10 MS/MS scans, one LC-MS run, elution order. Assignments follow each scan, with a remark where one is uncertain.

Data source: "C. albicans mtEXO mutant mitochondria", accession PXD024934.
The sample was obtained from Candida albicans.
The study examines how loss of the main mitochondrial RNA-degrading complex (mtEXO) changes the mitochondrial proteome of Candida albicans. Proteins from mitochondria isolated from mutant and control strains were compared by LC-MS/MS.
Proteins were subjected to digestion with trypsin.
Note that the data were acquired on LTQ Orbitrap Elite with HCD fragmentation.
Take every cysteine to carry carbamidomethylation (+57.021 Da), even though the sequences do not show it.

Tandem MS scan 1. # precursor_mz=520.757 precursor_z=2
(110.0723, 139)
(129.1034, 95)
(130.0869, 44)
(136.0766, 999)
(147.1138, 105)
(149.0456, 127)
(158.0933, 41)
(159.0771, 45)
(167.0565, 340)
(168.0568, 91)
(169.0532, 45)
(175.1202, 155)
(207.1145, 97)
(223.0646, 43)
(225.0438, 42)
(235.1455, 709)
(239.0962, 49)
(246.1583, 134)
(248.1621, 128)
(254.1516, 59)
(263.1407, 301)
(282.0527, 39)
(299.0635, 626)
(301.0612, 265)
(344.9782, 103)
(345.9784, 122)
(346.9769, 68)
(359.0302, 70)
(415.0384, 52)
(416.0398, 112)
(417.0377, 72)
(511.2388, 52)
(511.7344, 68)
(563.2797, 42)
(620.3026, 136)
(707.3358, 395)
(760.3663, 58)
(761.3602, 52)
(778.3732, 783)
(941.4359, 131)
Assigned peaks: 175.12 -> y1 +R, 246.16 -> y2 +A, 563.28 -> y5 +TSE, 620.30 -> y6 +G, 707.34 -> y7 +S, 778.37 -> y8 +A, 941.44 -> y9 +Y, 263.14 -> b2 +VY, 158.09 -> y1-NH3, 760.37 -> y8-H2O, 235.15 -> a2, 159.08 -> internal AS, 136.08 -> immonium Y
Leading candidate: VYASGTSEAR (near certain)
Theoretical neutral mass: 1039.4934 Da
Cleavages seen: 7 of 9

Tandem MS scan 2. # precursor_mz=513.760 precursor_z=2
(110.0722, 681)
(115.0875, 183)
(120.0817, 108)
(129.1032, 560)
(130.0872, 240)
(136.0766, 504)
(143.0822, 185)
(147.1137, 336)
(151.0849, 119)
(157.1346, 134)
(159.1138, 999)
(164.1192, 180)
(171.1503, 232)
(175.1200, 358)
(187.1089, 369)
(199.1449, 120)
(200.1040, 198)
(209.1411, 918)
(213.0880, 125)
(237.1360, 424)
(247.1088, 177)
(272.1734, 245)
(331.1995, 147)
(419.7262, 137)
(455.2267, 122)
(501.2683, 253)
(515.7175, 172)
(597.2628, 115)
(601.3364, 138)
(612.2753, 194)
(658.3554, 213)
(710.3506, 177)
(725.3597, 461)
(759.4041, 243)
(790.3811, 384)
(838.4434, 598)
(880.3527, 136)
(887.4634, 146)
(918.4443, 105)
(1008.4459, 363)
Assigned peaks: 147.11 -> y1 +K, 790.38 -> y7, 237.14 -> b2 +HV, 129.10 -> y1-H2O, 130.09 -> y1-NH3, 187.11 -> y2-NH3, 209.14 -> a2, 110.07 -> immonium H
Leading candidate: HVPDICTGK (very likely)
Theoretical neutral mass: 1025.4964 Da
Cleavages seen: 2 of 8

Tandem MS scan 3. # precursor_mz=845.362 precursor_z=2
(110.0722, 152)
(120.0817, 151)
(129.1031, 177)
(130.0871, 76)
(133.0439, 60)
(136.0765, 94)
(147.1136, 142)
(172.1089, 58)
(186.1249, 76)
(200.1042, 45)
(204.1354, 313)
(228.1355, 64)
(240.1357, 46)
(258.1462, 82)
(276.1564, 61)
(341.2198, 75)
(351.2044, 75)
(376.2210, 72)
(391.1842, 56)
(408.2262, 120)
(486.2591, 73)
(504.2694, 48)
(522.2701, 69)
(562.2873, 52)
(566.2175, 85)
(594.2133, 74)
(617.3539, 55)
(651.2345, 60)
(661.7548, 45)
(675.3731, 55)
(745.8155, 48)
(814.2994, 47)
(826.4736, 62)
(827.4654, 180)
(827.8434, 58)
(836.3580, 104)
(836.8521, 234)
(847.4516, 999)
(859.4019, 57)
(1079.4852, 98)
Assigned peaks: 147.11 -> y1 +K, 204.14 -> y2 +G, 351.20 -> y3 +F, 408.23 -> y4 +G, 522.27 -> y5 +N, 859.40 -> y8 +SSY, 1079.49 -> y10 +GY, 745.82 -> y14^2+, 200.10 -> b2 +QA, 129.10 -> y1-H2O, 130.09 -> y1-NH3, 186.12 -> y2-H2O, 594.21 -> b6-NH3, 651.23 -> b7-NH3, 814.30 -> b8-NH3, 661.75 -> b13-NH3^2+, 172.11 -> a2, 836.36 -> prec-H2O^2+, 836.85 -> prec-NH3^2+, 110.07 -> immonium H, 120.08 -> immonium F, 133.04 -> immonium C(cam), 136.08 -> immonium Y
Leading candidate: QACGGHGYSSYNGFGK (near certain)
Theoretical neutral mass: 1688.7002 Da
Cleavages seen: 8 of 15

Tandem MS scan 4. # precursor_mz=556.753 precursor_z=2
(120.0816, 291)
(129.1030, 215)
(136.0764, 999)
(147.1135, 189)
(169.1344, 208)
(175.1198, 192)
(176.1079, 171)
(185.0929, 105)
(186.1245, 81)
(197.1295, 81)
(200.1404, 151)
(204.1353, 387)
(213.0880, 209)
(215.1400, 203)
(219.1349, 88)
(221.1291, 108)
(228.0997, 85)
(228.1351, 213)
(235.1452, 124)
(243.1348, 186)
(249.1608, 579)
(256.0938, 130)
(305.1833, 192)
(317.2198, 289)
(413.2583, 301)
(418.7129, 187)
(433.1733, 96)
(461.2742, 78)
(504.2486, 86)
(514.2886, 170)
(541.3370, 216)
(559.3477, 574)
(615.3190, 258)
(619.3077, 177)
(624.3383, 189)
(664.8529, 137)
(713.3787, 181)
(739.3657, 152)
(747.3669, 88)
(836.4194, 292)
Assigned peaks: 147.11 -> y1 +K, 129.10 -> y1-H2O, 120.08 -> immonium F
Leading candidate: EAEFELSCK (toss-up)

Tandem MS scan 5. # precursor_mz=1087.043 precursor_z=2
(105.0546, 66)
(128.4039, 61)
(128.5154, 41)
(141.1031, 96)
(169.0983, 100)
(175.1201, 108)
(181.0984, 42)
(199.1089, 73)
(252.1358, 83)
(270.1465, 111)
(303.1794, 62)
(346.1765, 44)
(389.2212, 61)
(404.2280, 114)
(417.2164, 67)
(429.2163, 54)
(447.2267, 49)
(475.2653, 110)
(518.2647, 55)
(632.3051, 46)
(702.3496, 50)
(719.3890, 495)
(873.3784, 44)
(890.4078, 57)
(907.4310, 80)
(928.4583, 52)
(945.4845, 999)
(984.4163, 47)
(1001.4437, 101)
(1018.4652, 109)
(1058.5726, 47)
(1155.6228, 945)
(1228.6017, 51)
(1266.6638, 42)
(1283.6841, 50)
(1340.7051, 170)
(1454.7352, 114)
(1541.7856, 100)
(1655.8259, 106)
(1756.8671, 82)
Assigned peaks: 175.12 -> y1 +R, 303.18 -> y2 +Q, 404.23 -> y3 +T, 475.27 -> y4 +A, 719.39 -> y6 +PF, 945.48 -> y8 +PE, 1058.57 -> y9 +I, 1155.62 -> y10 +P, 1283.68 -> y11 +Q, 1340.71 -> y12 +G, 1541.79 -> y14 +SN, 1655.83 -> y15 +N, 1756.87 -> y16 +T, 169.10 -> b2 +AP, 270.15 -> b3 +T, 417.22 -> b4 +F, 518.26 -> b5 +T, 632.31 -> b6 +N, 890.41 -> b9 +SNG, 1018.47 -> b10 +Q, 1228.60 -> b12 +PI, 928.46 -> y8-NH3, 1266.66 -> y11-NH3, 252.14 -> b3-H2O, 873.38 -> b9-NH3, 1001.44 -> b10-NH3, 141.10 -> a2, 389.22 -> a4, 181.10 -> internal PT-H2O, 199.11 -> internal PT, 346.18 -> internal PTF, 447.23 -> internal PTFT
Leading candidate: APTFTNSNGQPIPEPFATQR (near certain)
Theoretical neutral mass: 2172.0600 Da
Cleavages seen: 15 of 19

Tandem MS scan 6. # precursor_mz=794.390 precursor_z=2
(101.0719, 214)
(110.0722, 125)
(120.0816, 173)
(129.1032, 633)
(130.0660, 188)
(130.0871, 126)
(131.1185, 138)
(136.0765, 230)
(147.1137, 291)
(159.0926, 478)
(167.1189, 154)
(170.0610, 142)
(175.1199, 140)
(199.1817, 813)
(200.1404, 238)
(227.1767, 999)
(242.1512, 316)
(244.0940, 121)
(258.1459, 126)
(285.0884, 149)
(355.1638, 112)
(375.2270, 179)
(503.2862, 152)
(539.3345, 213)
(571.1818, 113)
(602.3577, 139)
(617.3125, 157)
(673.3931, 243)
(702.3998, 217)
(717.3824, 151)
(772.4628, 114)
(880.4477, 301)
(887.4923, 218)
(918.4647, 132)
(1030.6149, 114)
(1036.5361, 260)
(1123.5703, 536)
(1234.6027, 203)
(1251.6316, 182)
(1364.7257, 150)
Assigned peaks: 147.11 -> y1 +K, 503.29 -> y4 +DQL, 673.39 -> y6 +GI, 772.46 -> y7 +V, 887.49 -> y8 +D, 129.10 -> y1-H2O, 130.09 -> y1-NH3, 571.18 -> b5-NH3, 101.07 -> immonium Q, 159.09 -> immonium W
Leading candidate: WDGNDIDVGIDQLK (very likely)
Theoretical neutral mass: 1586.7577 Da
Cleavages seen: 5 of 13

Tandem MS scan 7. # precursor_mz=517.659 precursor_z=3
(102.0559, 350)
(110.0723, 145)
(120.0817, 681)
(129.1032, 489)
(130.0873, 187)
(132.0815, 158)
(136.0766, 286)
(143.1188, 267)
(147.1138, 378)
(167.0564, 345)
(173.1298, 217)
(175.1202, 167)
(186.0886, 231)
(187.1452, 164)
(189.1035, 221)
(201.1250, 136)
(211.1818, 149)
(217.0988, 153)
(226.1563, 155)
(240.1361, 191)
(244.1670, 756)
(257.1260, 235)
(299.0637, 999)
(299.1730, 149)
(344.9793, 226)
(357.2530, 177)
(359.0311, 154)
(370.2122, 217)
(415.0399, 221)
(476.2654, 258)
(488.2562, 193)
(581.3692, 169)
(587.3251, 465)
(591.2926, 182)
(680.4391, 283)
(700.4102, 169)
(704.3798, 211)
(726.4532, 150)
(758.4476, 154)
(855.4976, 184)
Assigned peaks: 147.11 -> y1 +K, 758.45 -> y7, 226.16 -> b2 +KP, 581.37 -> b5 +LLE, 680.44 -> b6 +V, 129.10 -> y1-H2O, 130.09 -> y1-NH3, 102.06 -> immonium E
Leading candidate: KPLLEVLNAALIEK (very likely)
Theoretical neutral mass: 1549.9443 Da
Cleavages seen: 5 of 13

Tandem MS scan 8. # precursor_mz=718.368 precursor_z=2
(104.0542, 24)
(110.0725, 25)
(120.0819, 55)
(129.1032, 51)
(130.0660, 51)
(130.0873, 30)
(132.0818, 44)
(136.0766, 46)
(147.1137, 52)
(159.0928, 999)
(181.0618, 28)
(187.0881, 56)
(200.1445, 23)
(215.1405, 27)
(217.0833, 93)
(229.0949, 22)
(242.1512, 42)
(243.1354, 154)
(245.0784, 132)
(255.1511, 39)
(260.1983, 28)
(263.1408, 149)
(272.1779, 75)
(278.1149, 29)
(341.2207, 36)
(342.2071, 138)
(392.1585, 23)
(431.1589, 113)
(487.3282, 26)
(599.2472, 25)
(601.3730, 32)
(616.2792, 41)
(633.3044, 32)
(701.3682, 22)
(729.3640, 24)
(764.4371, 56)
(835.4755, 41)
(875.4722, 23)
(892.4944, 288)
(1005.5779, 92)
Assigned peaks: 147.11 -> y1 +K, 260.20 -> y2 +L, 487.33 -> y4 +NL, 601.37 -> y5 +N, 764.44 -> y6 +Y, 835.48 -> y7 +A, 892.49 -> y8 +G, 1005.58 -> y9 +L, 245.08 -> b2 +DE, 431.16 -> b3 +W, 129.10 -> y1-H2O, 130.09 -> y1-NH3, 875.47 -> y8-NH3, 217.08 -> a2, 229.09 -> internal NN, 242.15 -> internal LGA, 278.11 -> internal YN, 341.22 -> internal NLL, 392.16 -> internal YNN, 136.08 -> immonium Y, 159.09 -> immonium W
Leading candidate: DEWLGAYNNLLK (near certain)
Theoretical neutral mass: 1434.7143 Da
Cleavages seen: 9 of 11

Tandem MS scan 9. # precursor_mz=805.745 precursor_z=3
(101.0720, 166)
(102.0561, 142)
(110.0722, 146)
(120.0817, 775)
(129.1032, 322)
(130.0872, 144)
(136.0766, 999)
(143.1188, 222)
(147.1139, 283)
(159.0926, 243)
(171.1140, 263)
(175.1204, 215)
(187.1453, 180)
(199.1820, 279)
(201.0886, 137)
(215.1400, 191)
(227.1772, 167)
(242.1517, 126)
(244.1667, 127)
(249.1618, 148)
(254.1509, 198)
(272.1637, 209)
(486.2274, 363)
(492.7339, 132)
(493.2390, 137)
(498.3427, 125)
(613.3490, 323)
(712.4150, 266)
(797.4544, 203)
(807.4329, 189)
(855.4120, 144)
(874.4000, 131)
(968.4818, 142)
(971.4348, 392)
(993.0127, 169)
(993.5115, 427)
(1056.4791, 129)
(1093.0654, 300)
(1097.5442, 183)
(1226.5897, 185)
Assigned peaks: 175.12 -> y1 +R, 613.35 -> y6, 712.42 -> y7 +V, 492.73 -> b9^2+, 1097.54 -> b10 +I, 101.07 -> a1, 102.06 -> immonium E, 110.07 -> immonium H, 120.08 -> immonium F, 136.08 -> immonium Y, 493.24 -> b9^2+ 13C
Leading candidate: QATFHAEQAIAYGTDVVGGINPR (toss-up)

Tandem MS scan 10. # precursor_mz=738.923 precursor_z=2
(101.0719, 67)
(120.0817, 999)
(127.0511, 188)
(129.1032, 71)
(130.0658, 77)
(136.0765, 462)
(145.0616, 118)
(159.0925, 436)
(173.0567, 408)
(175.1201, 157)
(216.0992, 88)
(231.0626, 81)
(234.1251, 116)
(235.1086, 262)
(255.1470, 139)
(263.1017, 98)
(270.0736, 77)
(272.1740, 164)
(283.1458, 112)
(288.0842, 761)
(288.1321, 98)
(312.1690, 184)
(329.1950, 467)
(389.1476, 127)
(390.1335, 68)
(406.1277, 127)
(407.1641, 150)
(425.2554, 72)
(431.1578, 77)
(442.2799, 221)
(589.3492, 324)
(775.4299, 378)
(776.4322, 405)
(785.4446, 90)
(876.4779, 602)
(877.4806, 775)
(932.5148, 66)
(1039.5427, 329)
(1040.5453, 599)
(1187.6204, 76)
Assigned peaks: 425.26 -> y7^2+, 216.10 -> b2 +QS, 129.10 -> y1-H2O, 101.07 -> a1, 136.08 -> immonium Y
Leading candidate: QSDALLIEYLLAK (toss-up)
Likely interfering peptide: GDDFYTWFLGPR, 2+, precursor 737.35. Ions: 173.06 -> b2, 175.12 -> y1, 272.17 -> y2, 288.08 -> b3, 329.20 -> y3, 442.28 -> y4, 589.35 -> y5, 775.43 -> y6, 876.48 -> y7, 1039.54 -> y8